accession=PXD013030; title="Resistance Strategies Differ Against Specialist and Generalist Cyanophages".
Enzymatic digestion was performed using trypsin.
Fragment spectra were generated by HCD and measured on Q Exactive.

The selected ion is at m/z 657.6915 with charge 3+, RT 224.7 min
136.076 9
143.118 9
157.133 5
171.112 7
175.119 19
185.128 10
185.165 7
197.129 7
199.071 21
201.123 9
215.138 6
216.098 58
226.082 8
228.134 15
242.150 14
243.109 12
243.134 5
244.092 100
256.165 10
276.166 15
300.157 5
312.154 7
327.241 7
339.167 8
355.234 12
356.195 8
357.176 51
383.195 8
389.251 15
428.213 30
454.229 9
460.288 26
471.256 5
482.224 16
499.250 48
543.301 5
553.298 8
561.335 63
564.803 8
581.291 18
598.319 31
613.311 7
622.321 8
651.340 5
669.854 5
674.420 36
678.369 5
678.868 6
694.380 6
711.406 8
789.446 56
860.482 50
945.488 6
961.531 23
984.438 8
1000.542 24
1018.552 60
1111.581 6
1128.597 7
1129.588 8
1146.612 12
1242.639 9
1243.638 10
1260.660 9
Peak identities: 175.119 -> y1 | 276.166 -> y2 | 389.251 -> y3 | 460.288 -> y4 | 561.335 -> y5 | 674.420 -> y6 | 789.446 -> y7 | 860.482 -> y8 | 961.531 -> y9 | 1018.552 -> y10 | 1146.612 -> y11 | 1260.660 -> y12 | 244.092 -> b2 | 357.176 -> b3 | 428.213 -> b4 | 499.250 -> b5 | 598.319 -> b6 | 711.406 -> b7 | 1111.581 -> b11 | 1000.542 -> y10-H2O | 1128.597 -> y11-H2O | 1129.588 -> y11-NH3 | 564.803 -> y11-H2O²⁺ | 1242.639 -> y12-H2O | 1243.638 -> y12-NH3 | 622.321 -> y12-NH3²⁺ | 678.369 -> y13-H2O²⁺ | 226.082 -> b2-H2O | 339.167 -> b3-H2O | 216.098 -> a2 | 471.256 -> a5 | 143.118 -> internal-AV-CO | 157.133 -> internal-LA-CO | 171.112 -> internal-AV | 185.128 -> internal-LA | 197.129 -> internal-IT-H2O | 215.138 -> internal-IT | 228.134 -> internal-LN | 242.150 -> internal-AAV | 243.109 -> internal-NQ | 243.134 -> internal-EL | 256.165 -> internal-LAA | 300.157 -> internal-ADI | 355.234 -> internal-LAAV | 356.195 -> internal-LNQ | 678.868 -> y13-H2O²⁺ 13C
Rank 1: (+57.02)-GELAAVLNQGTADITALTR
Match probability: 60%
Alternatives: GE(+57.02)LAAVLNQGTADITALTR 15%
The fragments leave the site open.
Observed mass: 1970.053 Da